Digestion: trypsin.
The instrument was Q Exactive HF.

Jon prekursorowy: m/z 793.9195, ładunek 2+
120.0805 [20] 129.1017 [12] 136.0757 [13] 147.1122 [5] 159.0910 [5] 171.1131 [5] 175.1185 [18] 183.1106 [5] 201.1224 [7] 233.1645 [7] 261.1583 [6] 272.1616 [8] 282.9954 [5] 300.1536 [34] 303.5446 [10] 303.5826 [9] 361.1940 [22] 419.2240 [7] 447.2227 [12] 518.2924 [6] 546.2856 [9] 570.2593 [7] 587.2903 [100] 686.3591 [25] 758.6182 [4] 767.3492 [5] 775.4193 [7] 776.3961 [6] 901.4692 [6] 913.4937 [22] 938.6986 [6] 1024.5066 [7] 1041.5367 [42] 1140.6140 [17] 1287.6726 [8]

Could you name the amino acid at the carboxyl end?
Residue: arginine (R).

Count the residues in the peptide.
Length: 13 residues.

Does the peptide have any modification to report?
No modification to report.

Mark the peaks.
- y(1) +R, 175.1185
- y(2) +W, 361.1940
- y(4) +PE, 587.2903
- y(5) +V, 686.3591
- y(7) +NL, 913.4937
- y(8) +Q, 1041.5367
- y(9) +V, 1140.6140
- y(10) +F, 1287.6726
- b(3) +ADI, 300.1536
- b(4) +F, 447.2227
- b(5) +V, 546.2856
- b(8) +QNL, 901.4692
- y(4)-NH3, 570.2593
- y(8)-NH3, 1024.5066
- a(3), 272.1616
- a(4), 419.2240
- a(5), 518.2924
- int(IF-CO), 233.1645
- int(IF), 261.1583
- immonium F, 120.0805
- immonium W, 159.0910

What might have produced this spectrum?
1) ADIFVQNLVPEWR (0.99)

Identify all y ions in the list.
y1, y2, y4, y5, y7, y8, y9 and y10.

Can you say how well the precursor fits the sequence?
-0.5 ppm, based on a calculated m/z of 793.9199.

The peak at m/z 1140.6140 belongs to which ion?
m/z 1140.6140, ion y(9), the last 9 residues (VQNLVPEWR), charge 1+.